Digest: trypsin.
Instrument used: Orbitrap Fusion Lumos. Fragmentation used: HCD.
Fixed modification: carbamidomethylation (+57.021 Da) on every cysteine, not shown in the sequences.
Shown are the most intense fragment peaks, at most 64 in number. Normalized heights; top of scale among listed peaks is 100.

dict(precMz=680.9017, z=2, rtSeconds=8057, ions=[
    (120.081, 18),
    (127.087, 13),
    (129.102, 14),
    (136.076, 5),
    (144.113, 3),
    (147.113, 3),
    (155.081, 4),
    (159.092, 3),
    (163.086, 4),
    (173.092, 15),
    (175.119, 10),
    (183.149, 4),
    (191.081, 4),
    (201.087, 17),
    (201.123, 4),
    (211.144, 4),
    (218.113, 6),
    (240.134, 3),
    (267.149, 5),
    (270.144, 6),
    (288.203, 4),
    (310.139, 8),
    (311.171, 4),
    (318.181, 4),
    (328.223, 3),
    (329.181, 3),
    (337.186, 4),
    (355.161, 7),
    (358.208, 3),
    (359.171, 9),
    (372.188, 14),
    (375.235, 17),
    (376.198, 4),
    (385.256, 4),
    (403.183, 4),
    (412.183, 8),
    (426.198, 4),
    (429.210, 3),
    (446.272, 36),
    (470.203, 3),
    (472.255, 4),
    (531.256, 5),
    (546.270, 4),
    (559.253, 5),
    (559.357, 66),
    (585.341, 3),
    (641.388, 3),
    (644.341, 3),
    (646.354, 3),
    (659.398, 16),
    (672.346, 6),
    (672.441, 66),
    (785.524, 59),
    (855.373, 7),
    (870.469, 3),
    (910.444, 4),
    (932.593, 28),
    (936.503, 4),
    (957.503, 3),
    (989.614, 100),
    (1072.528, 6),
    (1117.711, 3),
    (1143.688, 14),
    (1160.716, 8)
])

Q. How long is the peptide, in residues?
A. 12 amino acid residues.

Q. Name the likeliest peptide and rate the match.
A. AEK[+43.0058]GFLLLASLR (90%)

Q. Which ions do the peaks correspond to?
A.
120.08 immonium F
173.09 a2
175.12 y1
201.09 b2
201.12 int SL
288.20 y2
318.18 int GFL
355.16 b3-NH3
358.21 y3-NH3
372.19 b3
375.24 y3
376.20 int K[+43.0058]GF
412.18 b4-NH3
429.21 b4
446.27 y4
559.25 b5-NH3
559.36 y5
672.44 y6
785.52 y7
932.59 y8
989.61 y9
1143.69 y10-NH3
1160.72 y10